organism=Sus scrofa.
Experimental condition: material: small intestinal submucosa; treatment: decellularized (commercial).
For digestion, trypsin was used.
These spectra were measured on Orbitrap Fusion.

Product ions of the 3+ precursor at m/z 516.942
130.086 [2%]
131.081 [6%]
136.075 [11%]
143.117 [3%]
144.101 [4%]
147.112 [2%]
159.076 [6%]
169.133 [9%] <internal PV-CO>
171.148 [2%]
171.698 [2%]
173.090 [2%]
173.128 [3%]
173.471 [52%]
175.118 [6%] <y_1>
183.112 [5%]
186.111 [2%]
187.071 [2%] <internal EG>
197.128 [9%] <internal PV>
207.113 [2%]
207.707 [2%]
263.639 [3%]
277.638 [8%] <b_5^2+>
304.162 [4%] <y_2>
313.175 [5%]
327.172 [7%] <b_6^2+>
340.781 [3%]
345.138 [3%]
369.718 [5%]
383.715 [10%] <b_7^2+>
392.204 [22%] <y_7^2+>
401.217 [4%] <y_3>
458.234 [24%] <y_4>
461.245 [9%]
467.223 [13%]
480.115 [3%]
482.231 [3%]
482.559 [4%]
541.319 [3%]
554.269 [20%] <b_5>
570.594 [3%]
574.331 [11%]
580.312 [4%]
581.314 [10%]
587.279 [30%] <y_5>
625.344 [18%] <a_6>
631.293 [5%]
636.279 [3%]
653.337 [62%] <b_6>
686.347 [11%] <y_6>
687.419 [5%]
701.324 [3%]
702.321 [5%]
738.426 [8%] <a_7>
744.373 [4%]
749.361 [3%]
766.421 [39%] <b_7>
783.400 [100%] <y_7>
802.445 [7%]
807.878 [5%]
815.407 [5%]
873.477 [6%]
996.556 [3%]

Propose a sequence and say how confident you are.
DGRPQVLPVEGPER - 99%
Probable co-eluting peptide: SAADLISQAR, 2+, precursor 516.28. Ions: 159.076: b_2, 345.138: b_4, 461.245: y_4, 574.331: y_5, 687.419: y_6, 802.445: y_7, 873.477: y_8